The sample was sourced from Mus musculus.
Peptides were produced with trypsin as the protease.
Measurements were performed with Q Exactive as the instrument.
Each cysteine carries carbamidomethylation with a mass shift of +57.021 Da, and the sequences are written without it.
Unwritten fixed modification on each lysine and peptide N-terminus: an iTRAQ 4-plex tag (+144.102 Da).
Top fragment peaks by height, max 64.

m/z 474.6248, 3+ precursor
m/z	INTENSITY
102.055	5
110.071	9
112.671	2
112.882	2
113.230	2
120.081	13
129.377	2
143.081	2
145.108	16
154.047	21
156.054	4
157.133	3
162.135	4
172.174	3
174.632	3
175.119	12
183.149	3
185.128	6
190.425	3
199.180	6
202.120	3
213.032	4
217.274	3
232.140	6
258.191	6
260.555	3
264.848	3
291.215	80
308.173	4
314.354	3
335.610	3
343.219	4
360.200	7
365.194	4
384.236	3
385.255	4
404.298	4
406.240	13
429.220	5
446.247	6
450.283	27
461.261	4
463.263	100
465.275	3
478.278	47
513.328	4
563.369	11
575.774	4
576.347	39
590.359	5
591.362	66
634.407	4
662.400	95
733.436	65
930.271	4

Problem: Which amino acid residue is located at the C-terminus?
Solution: Lysine [K].

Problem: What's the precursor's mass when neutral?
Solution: Computed: 1420.853 Da. Method: (m/z − 1.00728) × 3.

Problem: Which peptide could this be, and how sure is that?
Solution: YGLLAAILGDK
Confidence: firm

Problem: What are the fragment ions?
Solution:
y(1) 291.215
y(2) 406.240
y(3) 463.263
y(4) 576.347
b(1) 308.173
b(2) 365.194
b(3) 478.278
b(4) 591.362
b(5) 662.400
b(6) 733.436
a(3) 450.283
a(4) 563.369
a(5) 634.407
int AA 143.081
int LA-CO 157.133
int LA 185.128
tag ion 145.108

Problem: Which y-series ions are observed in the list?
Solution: y1, y2, y3 and y4.